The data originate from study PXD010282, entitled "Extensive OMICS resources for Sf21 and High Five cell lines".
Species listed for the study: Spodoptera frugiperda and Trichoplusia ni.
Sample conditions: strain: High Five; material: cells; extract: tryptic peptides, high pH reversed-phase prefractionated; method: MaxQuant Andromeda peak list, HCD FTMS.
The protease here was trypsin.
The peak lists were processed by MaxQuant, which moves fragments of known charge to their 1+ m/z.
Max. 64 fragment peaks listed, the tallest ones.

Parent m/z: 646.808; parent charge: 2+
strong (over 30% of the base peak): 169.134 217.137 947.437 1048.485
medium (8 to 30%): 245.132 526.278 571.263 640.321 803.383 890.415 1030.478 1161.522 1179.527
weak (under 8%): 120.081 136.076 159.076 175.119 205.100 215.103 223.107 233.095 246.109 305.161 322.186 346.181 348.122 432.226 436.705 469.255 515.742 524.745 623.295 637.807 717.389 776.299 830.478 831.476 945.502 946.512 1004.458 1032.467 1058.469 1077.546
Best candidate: LMTGSYNGFFR [99%]
Mods: none; Molecular formula: C59H85N15O16S; Matched intensity: 74%; Residues whose order the peaks leave open: none
Peak assignments: 175.119 y(1)+; 322.186 y(2)+; 469.255 y(3)+; 526.278 y(4)+; 640.321 y(5)+; 803.383 y(6)+; 890.415 y(7)+; 947.437 y(8)+; 1048.485 y(9)+; 524.745 y(9)++; 1179.527 y(10)+; 245.132 b(2)+; 346.181 b(3)+; 305.161 y(2)-NH3+; 623.295 y(5)-NH3+; 436.705 y(7)-H2O++; 1030.478 y(9)-H2O+; 515.742 y(9)-H2O++; 1161.522 y(10)-H2O+; 217.137 a(2)+; 637.807 precursor-H2O++; 159.076 internal TG; 205.100 internal MT-CO; 233.095 internal MT; 246.109 internal TGS; 120.081 imm. F; 136.076 imm. Y